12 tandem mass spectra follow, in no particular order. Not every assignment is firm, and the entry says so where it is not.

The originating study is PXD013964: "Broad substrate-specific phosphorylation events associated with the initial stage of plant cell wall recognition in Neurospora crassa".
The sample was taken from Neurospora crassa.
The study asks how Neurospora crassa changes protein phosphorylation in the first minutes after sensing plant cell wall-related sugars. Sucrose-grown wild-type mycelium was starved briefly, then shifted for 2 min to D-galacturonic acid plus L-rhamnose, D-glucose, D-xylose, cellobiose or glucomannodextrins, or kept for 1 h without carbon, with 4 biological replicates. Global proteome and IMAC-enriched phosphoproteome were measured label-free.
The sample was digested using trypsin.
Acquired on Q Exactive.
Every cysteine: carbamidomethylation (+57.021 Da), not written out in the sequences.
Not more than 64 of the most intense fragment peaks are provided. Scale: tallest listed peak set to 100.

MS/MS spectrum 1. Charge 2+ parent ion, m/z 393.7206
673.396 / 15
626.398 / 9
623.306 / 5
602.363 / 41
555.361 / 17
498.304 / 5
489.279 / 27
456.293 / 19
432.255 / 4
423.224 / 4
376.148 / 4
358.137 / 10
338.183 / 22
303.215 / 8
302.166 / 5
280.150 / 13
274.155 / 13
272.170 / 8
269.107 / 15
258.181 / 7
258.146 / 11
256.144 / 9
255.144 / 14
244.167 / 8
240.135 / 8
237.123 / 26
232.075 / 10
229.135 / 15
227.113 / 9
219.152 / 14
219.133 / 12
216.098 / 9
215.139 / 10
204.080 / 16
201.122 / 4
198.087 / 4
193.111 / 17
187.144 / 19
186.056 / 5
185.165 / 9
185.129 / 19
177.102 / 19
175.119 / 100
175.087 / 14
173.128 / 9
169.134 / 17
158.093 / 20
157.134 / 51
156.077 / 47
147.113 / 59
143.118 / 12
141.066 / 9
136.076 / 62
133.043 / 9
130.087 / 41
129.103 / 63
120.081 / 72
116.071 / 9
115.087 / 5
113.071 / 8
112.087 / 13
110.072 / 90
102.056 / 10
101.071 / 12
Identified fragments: {"imm R-NH3": 112.087, "a1+": 133.043, "y1-NH3+": 158.093, "y1+": 175.119, "a2+": 204.080, "b2+": 232.075, "y2-NH3+": 255.144, "y2+": 272.170, "y4+": 456.293, "y5+": 555.361, "y6+": 626.398}
Candidate: CAVAIPR 0.99

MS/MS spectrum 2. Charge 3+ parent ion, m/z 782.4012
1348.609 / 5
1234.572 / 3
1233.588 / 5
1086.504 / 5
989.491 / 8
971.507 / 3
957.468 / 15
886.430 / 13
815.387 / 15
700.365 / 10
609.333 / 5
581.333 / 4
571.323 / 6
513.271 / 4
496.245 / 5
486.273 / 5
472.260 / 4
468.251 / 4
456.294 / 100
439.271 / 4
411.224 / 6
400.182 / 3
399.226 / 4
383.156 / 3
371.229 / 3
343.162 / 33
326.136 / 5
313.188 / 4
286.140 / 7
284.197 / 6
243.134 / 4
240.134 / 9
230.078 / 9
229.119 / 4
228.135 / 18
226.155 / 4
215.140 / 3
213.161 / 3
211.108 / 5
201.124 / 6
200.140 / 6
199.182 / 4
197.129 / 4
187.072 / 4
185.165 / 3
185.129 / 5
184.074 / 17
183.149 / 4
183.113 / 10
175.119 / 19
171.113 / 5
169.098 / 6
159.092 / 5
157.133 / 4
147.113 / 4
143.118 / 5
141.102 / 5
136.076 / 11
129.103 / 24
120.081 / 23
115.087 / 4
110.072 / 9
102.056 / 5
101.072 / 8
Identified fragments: {"imm E": 102.056, "imm F": 120.081, "int. PA-CO": 141.102, "int. LG-CO": 143.118, "int. AL-CO": 157.133, "int. PA": 169.098, "int. LG": 171.113, "y1+": 175.119, "int. AL": 185.129, "int. AD": 187.072, "a2+": 200.140, "int. DL-CO": 201.124, "b2-NH3+": 211.108, "int. IE-CO": 215.140, "b2+": 228.135, "int. DL": 229.119, "int. ND": 230.078, "int. IE": 243.134, "int. LGL": 284.197, "int. DLG": 286.140, "b3-NH3+": 326.136, "b3+": 343.162, "int. IEK": 371.229, "int. DLGL": 399.226, "int. NDLG": 400.182, "y4-NH3+": 439.271, "y4+": 456.294, "b5-NH3+": 496.245, "b5+": 513.271, "y5+": 571.323, "b6-NH3+": 609.333, "y6+": 700.365, "y7+": 815.387, "y8+": 886.430, "y9+": 957.468, "y10+": 1086.504, "y11+": 1233.588, "y12+": 1348.609}
Candidate: LNDLGLIEKDFEAADEDPALR as its M+1 isotope 0.99

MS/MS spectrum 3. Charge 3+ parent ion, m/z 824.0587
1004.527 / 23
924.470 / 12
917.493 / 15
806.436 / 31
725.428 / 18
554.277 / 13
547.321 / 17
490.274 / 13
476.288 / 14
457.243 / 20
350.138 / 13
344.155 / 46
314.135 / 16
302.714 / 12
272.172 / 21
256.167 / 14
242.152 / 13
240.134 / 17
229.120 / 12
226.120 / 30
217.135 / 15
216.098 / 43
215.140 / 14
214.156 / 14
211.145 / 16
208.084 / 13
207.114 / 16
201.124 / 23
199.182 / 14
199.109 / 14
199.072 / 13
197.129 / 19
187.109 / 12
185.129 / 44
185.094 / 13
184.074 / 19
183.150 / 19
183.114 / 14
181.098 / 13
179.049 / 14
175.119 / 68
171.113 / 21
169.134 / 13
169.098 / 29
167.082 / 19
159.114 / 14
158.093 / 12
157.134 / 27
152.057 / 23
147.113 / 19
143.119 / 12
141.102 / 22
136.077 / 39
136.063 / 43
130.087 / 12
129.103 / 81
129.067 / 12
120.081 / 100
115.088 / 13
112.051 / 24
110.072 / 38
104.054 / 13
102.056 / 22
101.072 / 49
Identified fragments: {"imm Q": 101.072, "imm M": 104.054, "y1-NH3+": 158.093, "y1+": 175.119, "b2-NH3+": 199.072, "b2+": 216.098, "b3+": 344.155, "b4+": 457.243, "y4+": 476.288, "y5+": 547.321, "y9-H3PO4+": 917.493, "y10-H3PO4+": 1004.527}
Candidate: SQQIPTDPAANMLSGS[Phospho]MLASTLR as its M+1 isotope 0.35 / SQQIPTDPAANMLS[Phospho]GSMLASTLR as its M+1 isotope 0.20
The site of the modification is ambiguous.

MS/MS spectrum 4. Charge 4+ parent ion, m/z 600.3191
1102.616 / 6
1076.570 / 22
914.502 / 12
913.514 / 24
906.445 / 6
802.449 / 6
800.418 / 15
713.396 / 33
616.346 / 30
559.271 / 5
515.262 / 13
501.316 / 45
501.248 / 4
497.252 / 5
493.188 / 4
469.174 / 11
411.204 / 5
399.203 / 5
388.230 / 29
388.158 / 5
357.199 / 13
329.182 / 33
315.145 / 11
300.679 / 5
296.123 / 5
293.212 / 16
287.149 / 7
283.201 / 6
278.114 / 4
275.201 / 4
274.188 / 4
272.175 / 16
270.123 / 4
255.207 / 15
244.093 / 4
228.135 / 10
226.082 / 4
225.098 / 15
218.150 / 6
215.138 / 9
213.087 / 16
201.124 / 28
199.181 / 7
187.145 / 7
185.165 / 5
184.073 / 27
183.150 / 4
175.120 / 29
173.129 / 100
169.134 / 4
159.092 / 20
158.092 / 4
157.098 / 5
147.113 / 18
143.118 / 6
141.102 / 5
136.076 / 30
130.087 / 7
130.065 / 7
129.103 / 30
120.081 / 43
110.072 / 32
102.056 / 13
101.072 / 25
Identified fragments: {"imm Q": 101.072, "imm E": 102.056, "imm H": 110.072, "imm Y": 136.076, "y1-NH3+": 158.092, "imm W": 159.092, "a2+": 173.129, "y1+": 175.120, "b2+": 201.124, "int. PD": 213.087, "int. SH": 225.098, "int. NE-H2O": 226.082, "int. LN": 228.135, "int. NE": 244.093, "y2+": 274.188, "int. QW-CO": 287.149, "int. QW": 315.145, "b3+": 329.182, "y6++": 357.199, "y3+": 388.230, "b4-H2O+": 497.252, "int. ISHY": 501.248, "y4+": 501.316, "b4+": 515.262, "y5+": 616.346, "y6+": 713.396, "y7+": 800.418, "y8+": 913.514, "y9+": 1076.570}
Candidate: SIQWILNEISHYLSPDINVR as its M+1 isotope 0.90 / SIQWILN[Deamidated]EISHYLSPDINVR 0.10
Either deamidation, or the instrument picked a heavier isotope.

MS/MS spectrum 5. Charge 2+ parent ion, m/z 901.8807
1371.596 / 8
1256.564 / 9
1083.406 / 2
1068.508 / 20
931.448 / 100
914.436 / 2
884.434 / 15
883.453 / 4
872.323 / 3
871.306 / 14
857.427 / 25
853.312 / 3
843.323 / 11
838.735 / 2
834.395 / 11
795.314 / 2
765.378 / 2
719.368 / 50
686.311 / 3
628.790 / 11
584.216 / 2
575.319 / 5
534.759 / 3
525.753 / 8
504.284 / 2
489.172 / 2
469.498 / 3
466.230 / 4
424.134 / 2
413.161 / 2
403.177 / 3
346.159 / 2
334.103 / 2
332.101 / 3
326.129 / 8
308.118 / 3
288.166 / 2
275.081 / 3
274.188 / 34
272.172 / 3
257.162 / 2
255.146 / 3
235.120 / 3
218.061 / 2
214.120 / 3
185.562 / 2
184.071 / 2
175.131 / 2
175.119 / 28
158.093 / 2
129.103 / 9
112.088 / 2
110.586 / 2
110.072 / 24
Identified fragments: {"imm H": 110.072, "imm R-NH3": 112.088, "y1-NH3+": 158.093, "y1+": 175.119, "int. GGV": 214.120, "b2+": 218.061, "int. HP": 235.120, "y2-NH3+": 257.162, "y2+": 274.188, "b3+": 275.081, "int. GMH": 326.129, "b4+": 332.101, "b5-H2O+": 413.161, "y9++": 466.230, "y4+": 504.284, "y10-H2O++": 525.753, "y10++": 534.759, "y5+": 575.319, "y12++": 628.790, "y13++": 686.311, "y7+": 719.368, "y8+": 834.395, "a9+": 843.323, "b9-H2O+": 853.312, "b9+": 871.306, "y9-NH3+": 914.436, "y9+": 931.448, "y10+": 1068.508, "b11+": 1083.406, "y12+": 1256.564, "y13+": 1371.596}
Candidate: GCGGVDGMHPDGSATEVR as its M+1 isotope 0.99

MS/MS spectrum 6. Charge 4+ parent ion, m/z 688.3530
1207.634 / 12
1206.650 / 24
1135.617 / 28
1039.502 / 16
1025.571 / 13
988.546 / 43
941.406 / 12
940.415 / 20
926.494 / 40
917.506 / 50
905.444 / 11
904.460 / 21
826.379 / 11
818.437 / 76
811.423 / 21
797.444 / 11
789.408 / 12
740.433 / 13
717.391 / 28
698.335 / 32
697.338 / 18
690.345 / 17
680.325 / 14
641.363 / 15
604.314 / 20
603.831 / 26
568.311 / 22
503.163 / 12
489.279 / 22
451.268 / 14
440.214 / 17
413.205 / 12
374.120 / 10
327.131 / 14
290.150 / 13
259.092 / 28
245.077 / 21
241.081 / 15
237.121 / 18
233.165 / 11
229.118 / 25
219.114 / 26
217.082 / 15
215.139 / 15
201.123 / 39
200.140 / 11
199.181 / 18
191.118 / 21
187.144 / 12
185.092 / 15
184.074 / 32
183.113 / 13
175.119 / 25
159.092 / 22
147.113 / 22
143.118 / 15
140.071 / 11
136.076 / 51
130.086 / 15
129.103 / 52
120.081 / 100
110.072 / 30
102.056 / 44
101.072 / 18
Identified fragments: {"a1+": 101.072, "imm E": 102.056, "imm F": 120.081, "y1-H2O+": 129.103, "y1-NH3+": 130.086, "y1+": 147.113, "int. VT-H2O": 183.113, "int. TL-CO": 187.144, "int. AF-CO": 191.118, "int. VT": 201.123, "int. TL": 215.139, "int. TD": 217.082, "int. AF": 219.114, "int. DI": 229.118, "int. EE-H2O": 241.081, "int. DE": 245.077, "int. EE": 259.092, "int. AFA": 290.150, "b3-H2O+": 327.131, "int. DEE": 374.120, "b4-H2O+": 440.214, "y4+": 489.279, "int. DEEE": 503.163, "y10++": 568.311, "y11++": 603.831, "b6-NH3+": 698.335, "y6+": 717.391, "b7-NH3+": 811.423, "y7+": 818.437, "y8+": 917.506, "y9+": 988.546, "y10+": 1135.617, "y11+": 1206.650}
Candidate: QTDIKEILDEEEVAFAVTLDRGEK as its M+2 isotope 0.90

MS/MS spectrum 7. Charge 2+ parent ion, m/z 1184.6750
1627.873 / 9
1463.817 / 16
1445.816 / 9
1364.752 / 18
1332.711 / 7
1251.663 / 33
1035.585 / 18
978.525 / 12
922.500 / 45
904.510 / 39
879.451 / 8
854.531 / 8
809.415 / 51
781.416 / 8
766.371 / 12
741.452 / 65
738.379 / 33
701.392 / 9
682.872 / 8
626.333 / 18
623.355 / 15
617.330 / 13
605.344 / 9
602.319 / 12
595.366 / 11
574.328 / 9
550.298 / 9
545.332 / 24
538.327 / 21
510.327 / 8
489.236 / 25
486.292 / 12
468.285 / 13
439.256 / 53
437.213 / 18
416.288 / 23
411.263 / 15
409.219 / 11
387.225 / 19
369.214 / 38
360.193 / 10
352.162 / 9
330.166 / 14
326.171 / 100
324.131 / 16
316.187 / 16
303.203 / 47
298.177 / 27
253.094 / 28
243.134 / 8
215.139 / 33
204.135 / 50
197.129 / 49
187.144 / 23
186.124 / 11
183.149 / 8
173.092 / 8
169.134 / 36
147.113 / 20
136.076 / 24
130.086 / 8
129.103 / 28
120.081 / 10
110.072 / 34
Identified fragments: {"imm H": 110.072, "y1-H2O+": 129.103, "y1-NH3+": 130.086, "imm Y": 136.076, "y1+": 147.113, "int. TA": 173.092, "y2-H2O+": 186.124, "a2+": 187.144, "b2-H2O+": 197.129, "y2+": 204.135, "b2+": 215.139, "int. EI": 243.134, "int. HD": 253.094, "b3-H2O+": 298.177, "y3+": 303.203, "b3+": 316.187, "int. HDA": 324.131, "int. PVE": 326.171, "int. LTD": 330.166, "int. VHD": 352.162, "int. VYP": 360.193, "b4-H2O+": 369.214, "b4+": 387.225, "int. TAVH": 409.219, "y4+": 416.288, "int. HDAI": 437.213, "int. PVEI": 439.256, "b5-H2O+": 468.285, "b5+": 486.292, "int. YPVE": 489.236, "int. PVEIV": 538.327, "y5+": 545.332, "b6-H2O+": 605.344, "b12-H2O++": 617.330, "b6+": 623.355, "b12++": 626.333, "b13++": 682.872, "b7+": 738.379, "y7+": 741.452, "a8+": 781.416, "b8+": 809.415, "y8+": 904.510, "b9+": 922.500, "b10+": 1035.585, "b12+": 1251.663, "b13+": 1364.752, "y13+": 1445.816, "b14+": 1463.817}
Candidate: TLTAVHDAILTDLVYPVEIVGK as its M+1 isotope 0.99

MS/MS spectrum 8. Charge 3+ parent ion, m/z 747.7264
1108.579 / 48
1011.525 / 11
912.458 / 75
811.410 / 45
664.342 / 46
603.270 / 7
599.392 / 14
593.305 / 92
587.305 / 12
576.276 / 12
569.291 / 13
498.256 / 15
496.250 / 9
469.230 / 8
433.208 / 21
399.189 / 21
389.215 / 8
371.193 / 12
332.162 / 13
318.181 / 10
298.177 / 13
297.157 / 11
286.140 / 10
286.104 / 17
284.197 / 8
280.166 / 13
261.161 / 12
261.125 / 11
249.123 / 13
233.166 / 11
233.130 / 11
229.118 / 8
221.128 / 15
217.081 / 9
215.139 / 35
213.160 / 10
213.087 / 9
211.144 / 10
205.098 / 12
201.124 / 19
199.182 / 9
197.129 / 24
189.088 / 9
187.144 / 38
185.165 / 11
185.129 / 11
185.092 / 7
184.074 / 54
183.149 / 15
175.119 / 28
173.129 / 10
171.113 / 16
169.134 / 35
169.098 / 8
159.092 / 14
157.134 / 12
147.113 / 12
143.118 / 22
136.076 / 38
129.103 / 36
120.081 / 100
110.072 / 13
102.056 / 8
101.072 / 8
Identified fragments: {"a1+": 102.056, "imm F": 120.081, "imm Y": 136.076, "int. VA-CO": 143.118, "int. AI-CO": 157.134, "int. AP": 169.098, "int. PV-CO": 169.134, "int. VA": 171.113, "int. SL-CO": 173.129, "y1+": 175.119, "int. DP-CO": 185.092, "int. AI": 185.129, "int. LV-CO": 185.165, "a2+": 189.088, "int. PV": 197.129, "int. SL": 201.124, "int. FG": 205.098, "int. DP": 213.087, "int. LV": 213.160, "b2+": 217.081, "int. TF-CO": 221.128, "int. ID": 229.118, "int. PY-CO": 233.130, "int. IF-CO": 233.166, "int. TF": 249.123, "int. PY": 261.125, "int. IF": 261.161, "int. PVT-H2O": 280.166, "int. LVA": 284.197, "b3-H2O+": 286.104, "int. GID": 286.140, "y5++": 297.157, "int. PVT": 298.177, "int. IFG": 318.181, "int. APY": 332.162, "b4-H2O+": 399.189, "int. FGID": 433.208, "y4+": 496.250, "b5-H2O+": 498.256, "b6-H2O+": 569.291, "y5-NH3+": 576.276, "b6+": 587.305, "y5+": 593.305, "y6+": 664.342, "y7+": 811.410, "y8+": 912.458, "y9+": 1011.525, "y10+": 1108.579}
Candidate: ESSLVAIFGIDPVTFAPYASR as its M+1 isotope 0.99

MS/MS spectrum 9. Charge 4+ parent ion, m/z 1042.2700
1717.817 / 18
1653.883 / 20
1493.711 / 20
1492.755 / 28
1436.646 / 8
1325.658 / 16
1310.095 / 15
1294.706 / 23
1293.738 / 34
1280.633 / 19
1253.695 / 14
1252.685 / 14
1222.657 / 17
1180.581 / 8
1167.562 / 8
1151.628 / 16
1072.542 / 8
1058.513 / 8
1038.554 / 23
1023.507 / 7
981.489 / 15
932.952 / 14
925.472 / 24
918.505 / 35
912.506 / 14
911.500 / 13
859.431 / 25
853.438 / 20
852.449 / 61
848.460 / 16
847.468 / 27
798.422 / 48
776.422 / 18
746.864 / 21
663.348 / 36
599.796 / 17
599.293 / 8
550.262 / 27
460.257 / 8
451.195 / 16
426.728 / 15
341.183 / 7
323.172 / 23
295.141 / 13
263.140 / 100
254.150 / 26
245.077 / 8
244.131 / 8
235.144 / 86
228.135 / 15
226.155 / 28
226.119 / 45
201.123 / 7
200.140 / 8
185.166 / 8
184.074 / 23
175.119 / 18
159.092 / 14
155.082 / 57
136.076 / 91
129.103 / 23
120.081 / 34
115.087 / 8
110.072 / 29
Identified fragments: {"imm H": 110.072, "imm F": 120.081, "y1-H2O+": 129.103, "imm Y": 136.076, "int. PG": 155.082, "imm W": 159.092, "int. PQ": 226.119, "a2+": 235.144, "int. DE": 245.077, "int. PGV": 254.150, "b2+": 263.140, "int. PQP": 323.172, "y6++": 426.728, "int. PTDHV": 550.262, "y11++": 746.864, "y6+": 852.449, "y13++": 859.431, "b8+": 925.472, "y14++": 932.952, "y7+": 981.489, "b9+": 1038.554, "b10+": 1151.628, "y8+": 1167.562, "b11+": 1222.657, "y9+": 1280.633, "b12+": 1293.738, "y11+": 1492.755, "y13+": 1717.817}
Candidate: YVIPTDHVLLAAPGVSATDESYFPQPDLWEPHRWEK as its M+2 isotope 0.90

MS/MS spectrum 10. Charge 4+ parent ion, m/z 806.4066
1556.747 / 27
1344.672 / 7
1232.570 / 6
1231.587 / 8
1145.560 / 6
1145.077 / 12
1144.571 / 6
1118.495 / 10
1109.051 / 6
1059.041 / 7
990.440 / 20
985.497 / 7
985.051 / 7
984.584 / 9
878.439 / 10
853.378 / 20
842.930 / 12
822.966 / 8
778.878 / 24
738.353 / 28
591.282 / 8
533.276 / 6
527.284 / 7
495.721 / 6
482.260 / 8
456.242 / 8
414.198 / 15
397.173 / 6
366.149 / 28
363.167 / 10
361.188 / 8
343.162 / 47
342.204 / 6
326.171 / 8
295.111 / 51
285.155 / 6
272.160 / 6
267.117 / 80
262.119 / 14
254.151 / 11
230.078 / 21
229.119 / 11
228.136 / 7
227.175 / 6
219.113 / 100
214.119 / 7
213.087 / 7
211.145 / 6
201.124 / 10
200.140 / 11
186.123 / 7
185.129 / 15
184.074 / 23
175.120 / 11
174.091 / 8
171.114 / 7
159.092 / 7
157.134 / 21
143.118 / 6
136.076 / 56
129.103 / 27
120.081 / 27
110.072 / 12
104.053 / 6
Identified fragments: {"imm M": 104.053, "imm H": 110.072, "imm F": 120.081, "imm Y": 136.076, "int. VA-CO": 143.118, "int. AL-CO": 157.134, "int. VA": 171.114, "y1+": 175.120, "int. AL": 185.129, "int. NV-CO": 186.123, "int. AK": 200.140, "int. DL-CO": 201.124, "int. PD": 213.087, "int. NV": 214.119, "int. LL": 227.175, "int. LN": 228.136, "int. DL": 229.119, "int. ND": 230.078, "int. FN": 262.119, "a2+": 267.117, "int. NVA": 285.155, "b2+": 295.111, "int. PDI": 326.171, "int. DLL": 342.204, "int. LND": 343.162, "int. FNV": 361.188, "int. TFN": 363.167, "b3+": 366.149, "int. ALND": 414.198, "int. LNDL": 456.242, "y8++": 495.721, "y5+": 591.282, "y6+": 738.353, "y13++": 778.878, "y14++": 842.930, "y7+": 853.378, "y15++": 878.439, "y8+": 990.440, "y19++": 1109.051, "y9+": 1118.495, "y20++": 1144.571, "y20++ 13C": 1145.077, "y10+": 1231.587, "y11+": 1344.672, "y13+": 1556.747}
Candidate: YMALNDLLATFNVAKPDILQHDFNTSNR as its M+1 isotope 0.70 / YMALNDLLATFN[Deamidated]VAKPDILQHDFNTSNR 0.20 / YMALN[Deamidated]DLLATFNVAKPDILQHDFNTSNR 0.10
Either deamidation, or the instrument picked a heavier isotope.

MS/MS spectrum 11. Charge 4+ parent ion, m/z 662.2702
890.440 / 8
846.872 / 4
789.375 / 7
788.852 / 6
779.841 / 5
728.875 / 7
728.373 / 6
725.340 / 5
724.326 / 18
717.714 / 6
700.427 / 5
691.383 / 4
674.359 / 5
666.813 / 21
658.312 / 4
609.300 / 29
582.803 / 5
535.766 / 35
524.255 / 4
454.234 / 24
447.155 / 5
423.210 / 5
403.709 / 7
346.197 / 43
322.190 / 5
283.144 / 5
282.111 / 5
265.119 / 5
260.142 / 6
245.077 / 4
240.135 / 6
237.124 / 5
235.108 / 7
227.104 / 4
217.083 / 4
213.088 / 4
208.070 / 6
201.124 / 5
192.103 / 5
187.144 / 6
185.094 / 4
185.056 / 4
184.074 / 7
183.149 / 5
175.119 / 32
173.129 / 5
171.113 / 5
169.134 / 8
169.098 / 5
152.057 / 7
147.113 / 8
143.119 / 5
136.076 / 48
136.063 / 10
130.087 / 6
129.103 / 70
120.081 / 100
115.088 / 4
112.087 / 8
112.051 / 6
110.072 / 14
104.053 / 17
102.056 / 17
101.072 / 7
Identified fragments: {"imm E": 102.056, "imm M": 104.053, "imm R-NH3": 112.087, "imm F": 120.081, "imm Y": 136.076, "y1+": 175.119, "int. TD": 217.083, "int. YT-CO": 237.124, "int. DE": 245.077, "b2+": 260.142, "int. YT": 265.119, "y6++": 346.197, "y7++": 403.709, "b3+": 423.210, "y8++": 454.234, "b4+": 524.255, "y9++": 535.766, "y10++": 609.300, "y11++": 666.813, "y6-NH3+": 674.359, "y6+": 691.383, "y12++": 724.326, "y13-H2O++": 779.841, "y13++": 788.852, "y8-NH3+": 890.440}
Candidate: MKYTFS[Phospho]DDEDDFYTDSTATRR as its M+2 isotope 0.90 / MKYT[Phospho]FSDDEDDFYTDSTATRR as its M+2 isotope 0.05
The site of the modification is ambiguous.

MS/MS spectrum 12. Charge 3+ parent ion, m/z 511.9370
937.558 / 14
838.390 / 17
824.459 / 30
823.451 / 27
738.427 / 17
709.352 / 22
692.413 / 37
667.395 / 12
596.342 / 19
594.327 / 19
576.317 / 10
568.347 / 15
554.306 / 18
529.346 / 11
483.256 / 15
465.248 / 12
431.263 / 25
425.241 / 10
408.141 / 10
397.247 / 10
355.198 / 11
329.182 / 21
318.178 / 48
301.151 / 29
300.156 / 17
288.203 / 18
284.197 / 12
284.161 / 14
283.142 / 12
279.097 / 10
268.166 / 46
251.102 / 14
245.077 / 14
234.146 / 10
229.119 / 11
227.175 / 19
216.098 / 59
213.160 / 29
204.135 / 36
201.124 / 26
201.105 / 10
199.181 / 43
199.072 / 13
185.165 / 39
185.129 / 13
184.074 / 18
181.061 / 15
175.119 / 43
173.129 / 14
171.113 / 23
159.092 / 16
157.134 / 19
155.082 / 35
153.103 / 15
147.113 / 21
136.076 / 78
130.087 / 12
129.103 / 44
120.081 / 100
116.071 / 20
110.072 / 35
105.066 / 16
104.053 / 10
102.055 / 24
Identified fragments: {"imm E": 102.055, "y1-H2O+": 129.103, "y1-NH3+": 130.087, "imm Y": 136.076, "y1+": 147.113, "b2-NH3+": 199.072, "y2+": 204.135, "b2+": 216.098, "int. LPG": 268.166, "y3-NH3+": 301.151, "y3+": 318.178, "b3+": 329.182, "int. EDY": 408.141, "y4+": 431.263, "b5-H2O+": 465.248, "b5+": 483.256, "a6+": 568.347, "y5+": 594.327, "b6+": 596.342, "y6+": 709.352, "b8+": 824.459, "y7+": 838.390}
Candidate: SQLPGLVEDYLNGK as its M+1 isotope 0.99